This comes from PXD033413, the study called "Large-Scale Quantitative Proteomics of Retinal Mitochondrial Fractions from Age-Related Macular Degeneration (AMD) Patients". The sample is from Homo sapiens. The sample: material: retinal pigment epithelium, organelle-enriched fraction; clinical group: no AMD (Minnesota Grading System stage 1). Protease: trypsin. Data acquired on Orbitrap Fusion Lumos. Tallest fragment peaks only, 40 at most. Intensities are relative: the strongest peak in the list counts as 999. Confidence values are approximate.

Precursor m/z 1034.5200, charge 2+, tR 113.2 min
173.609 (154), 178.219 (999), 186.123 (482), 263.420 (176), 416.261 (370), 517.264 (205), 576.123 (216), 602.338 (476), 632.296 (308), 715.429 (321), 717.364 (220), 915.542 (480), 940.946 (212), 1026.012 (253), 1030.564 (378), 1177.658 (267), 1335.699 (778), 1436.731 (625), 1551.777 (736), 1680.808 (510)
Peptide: TTGKEDTGTFDTVLWAIGR
Probability: 0.99
Modifications: none | Formula: C91H142N24O31 | Error: -0.9 ppm | Explained intensity: 76% | Bonds covered: 10 of 18 | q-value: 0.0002 | Species: Homo sapiens | Cleavage: one end was not made by the enzyme | Order not shown by the fragments: T1-K4, G8-T9, T12-V13, A16-R19
Labelled peaks:
- 186.123: GK internal
- 416.261: y4+
- 517.264: b5+
- 602.338: y5+
- 632.296: b6+
- 715.429: y6+
- 915.542: y8+
- 1026.012: p-NH3++
- 1030.564: y9+
- 1177.658: y10+
- 1335.699: y12+
- 1436.731: y13+
- 1551.777: y14+
- 1680.808: y15+